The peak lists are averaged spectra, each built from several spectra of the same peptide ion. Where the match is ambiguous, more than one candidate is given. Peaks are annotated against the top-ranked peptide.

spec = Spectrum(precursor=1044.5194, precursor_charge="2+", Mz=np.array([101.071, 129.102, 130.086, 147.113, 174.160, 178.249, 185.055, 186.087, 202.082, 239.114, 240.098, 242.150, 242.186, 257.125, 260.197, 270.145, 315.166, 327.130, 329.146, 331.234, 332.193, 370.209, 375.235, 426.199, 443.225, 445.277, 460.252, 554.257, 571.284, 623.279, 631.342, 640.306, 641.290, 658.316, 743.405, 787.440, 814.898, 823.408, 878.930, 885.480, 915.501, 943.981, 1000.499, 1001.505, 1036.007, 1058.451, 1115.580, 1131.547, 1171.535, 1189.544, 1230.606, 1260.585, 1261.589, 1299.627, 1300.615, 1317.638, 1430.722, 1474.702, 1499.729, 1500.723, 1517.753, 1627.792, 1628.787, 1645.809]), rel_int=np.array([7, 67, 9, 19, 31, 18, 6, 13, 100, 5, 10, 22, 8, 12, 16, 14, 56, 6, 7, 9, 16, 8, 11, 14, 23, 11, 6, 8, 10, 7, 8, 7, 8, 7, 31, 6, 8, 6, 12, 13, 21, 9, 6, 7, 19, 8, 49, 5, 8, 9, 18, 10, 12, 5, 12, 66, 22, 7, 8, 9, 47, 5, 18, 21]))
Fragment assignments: y1 +K 147.113, y2 +L 260.197, y3 +A 331.234, y4 +N 445.277, y6 +GE 631.342, y7 +R 787.440, y8 +Q 915.501, y10 +AE 1115.580, y11 +D 1230.606, y12 +S 1317.638, y13 +I 1430.722, y14 +S 1517.753, y15 +Q 1645.809, y15^2+ 823.408, y17^2+ +LQ 943.981, b2 +SN 202.082, b3 +L 315.166, b4 +Q 443.225, b5 +Q 571.284, b6 +S 658.316, y1-H2O 129.102, y1-NH3 130.086, y2-H2O 242.186, y12-H2O 1299.627, y12-NH3 1300.615, y14-NH3 1500.723, y15-H2O 1627.792, y15-NH3 1628.787, y15-NH3^2+ 814.898, y16-NH3^2+ 878.930, b2-NH3 185.055, b4-NH3 426.199, b5-NH3 554.257, b6-H2O 640.306, b6-NH3 641.290, precursor-NH3^2+ 1036.007, int NA 186.087, int LQ 242.150, int QQ 257.125, int AEQ 329.146, int LQQ 370.209, imm(Q) 101.071
Call: SNLQQSISDAEQRGENALK
Conf.: 0.99
Calculated mass: 2087.0243 Da | Explained intensity: 77% | Backbone bonds with an ion: 15 of 18 | Protein match: Keratin, type II cytoskeletal 1 (KRT1, P04264) | Residues: 420-438

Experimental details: The sample is from Homo sapiens. Fragmentation | HCD.